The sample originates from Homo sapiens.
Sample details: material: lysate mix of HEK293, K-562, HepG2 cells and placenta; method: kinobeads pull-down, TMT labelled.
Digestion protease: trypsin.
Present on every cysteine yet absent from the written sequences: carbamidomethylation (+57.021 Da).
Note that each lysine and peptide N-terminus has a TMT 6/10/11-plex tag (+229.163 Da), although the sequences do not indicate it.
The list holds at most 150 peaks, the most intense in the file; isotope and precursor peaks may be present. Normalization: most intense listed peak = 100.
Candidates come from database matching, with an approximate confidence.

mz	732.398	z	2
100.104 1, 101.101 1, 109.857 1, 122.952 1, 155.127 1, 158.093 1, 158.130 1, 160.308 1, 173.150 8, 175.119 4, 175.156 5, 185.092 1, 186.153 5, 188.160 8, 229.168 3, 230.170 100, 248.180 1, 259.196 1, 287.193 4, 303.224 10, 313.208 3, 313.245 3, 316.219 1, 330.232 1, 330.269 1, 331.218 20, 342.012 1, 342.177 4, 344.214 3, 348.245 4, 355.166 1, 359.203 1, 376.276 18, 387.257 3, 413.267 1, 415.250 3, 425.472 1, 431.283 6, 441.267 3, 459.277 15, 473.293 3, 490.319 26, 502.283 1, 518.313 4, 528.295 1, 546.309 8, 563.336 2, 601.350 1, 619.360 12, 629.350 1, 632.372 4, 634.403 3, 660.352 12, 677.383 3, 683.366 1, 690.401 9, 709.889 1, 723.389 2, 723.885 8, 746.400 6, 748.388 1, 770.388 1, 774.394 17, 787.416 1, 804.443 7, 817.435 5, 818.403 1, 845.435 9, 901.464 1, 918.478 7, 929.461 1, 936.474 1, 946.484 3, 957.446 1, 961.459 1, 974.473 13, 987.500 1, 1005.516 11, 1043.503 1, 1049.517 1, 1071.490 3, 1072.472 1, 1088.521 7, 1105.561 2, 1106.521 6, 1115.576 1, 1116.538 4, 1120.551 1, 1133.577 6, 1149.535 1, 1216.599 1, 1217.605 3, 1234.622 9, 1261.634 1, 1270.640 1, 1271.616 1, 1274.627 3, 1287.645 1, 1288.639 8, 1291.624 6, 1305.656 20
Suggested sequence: TQSNNAENK 99%
Modified residues: only the fixed ones
Chemical formula: C54[13C]8H104N16[15N]2O22
Theoretical neutral mass: 1462.7782 Da
From protein: Serine/threonine-protein kinase MARK2 (MARK2, Q7KZI7)
Location: 427-435
Taxon: Homo sapiens
Order not shown by the fragments: none
Peak identities: 376.28 [y1] | 490.32 [y2] | 619.36 [y3] | 690.40 [y4] | 804.44 [y5] | 918.48 [y6] | 1005.52 [y7] | 1133.58 [y8] | 331.22 [b1] | 459.28 [b2] | 546.31 [b3] | 660.35 [b4] | 774.39 [b5] | 845.44 [b6] | 974.47 [b7] | 1088.52 [b8] | 473.29 [y2-NH3] | 601.35 [y3-H2O] | 787.42 [y5-NH3] | 901.46 [y6-NH3] | 987.50 [y7-H2O] | 1115.58 [y8-H2O] | 441.27 [b2-H2O] | 528.30 [b3-H2O] | 957.45 [b7-NH3] | 1071.49 [b8-NH3] | 303.22 [a1] | 431.28 [a2] | 518.31 [a3] | 746.40 [a5] | 817.44 [a6] | 946.48 [a7] | 723.39 [p-H2O 2+] | 723.89 [p-NH3 2+] | 230.17 [whole tag]